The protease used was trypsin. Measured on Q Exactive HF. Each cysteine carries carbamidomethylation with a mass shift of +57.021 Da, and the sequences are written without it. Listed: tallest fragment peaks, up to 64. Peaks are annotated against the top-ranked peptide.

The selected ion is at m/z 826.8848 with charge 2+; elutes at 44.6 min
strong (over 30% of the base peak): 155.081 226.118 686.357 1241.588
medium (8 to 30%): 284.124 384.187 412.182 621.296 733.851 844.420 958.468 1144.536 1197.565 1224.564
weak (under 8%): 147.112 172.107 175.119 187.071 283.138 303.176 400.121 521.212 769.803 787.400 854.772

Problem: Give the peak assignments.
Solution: 175.119: y1 | 303.176: y3 | 686.357: y7 | 787.400: y8 | 844.420: y9 | 958.468: y10 | 1144.536: y12 | 1241.588: y13 | 621.296: y13^2+ | 733.851: y16^2+ | 187.071: b2 | 284.124: b3 | 412.182: b5 | 1224.564: y13-NH3 | 384.187: a5 | 155.081: internal PG | 226.118: internal PGA | 283.138: internal PGQ

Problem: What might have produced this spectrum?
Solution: {"GEPGAPGENGTPGQTGAR": "99%"}

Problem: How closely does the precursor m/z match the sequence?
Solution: Against the calculated m/z of 826.8848, the error is 0.0 ppm.

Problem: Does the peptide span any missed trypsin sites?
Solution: No missed cleavages.